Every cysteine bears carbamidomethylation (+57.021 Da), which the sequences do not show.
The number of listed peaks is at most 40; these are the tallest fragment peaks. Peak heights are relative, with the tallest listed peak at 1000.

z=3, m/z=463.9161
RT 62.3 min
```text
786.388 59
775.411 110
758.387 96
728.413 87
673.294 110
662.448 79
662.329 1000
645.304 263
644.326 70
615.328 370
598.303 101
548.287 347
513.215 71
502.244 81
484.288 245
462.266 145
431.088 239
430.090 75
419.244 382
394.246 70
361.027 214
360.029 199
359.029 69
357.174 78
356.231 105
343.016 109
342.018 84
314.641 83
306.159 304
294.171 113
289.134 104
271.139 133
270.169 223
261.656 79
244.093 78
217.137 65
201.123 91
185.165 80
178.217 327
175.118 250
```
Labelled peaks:
- 175.12: y1
- 244.09: internal-NE
- 289.13: y2-17
- 306.16: y2
- 356.23: b2
- 357.17: internal-LNE
- 419.24: y3
- 484.29: b3
- 502.24: internal-K(gg)QM
- 548.29: y4
- 598.30: b4-17
- 615.33: b4
- 645.30: y5-17
- 662.33: y5
- 728.41: b5
- 758.39: y6-17
- 775.41: y6
Match: LK(gg)QMLNELMR (0.99)
Calculated monoisotopic mass: 1388.7268 Da; Precursor error: -0.3 ppm; From protein: Pericentriolar material 1 protein (PCM1, Q15154)

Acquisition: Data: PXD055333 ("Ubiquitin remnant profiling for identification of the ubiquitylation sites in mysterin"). This sample is of Homo sapiens origin. Digested with trypsin. Instrument: Orbitrap Fusion Lumos; fragmentation: HCD.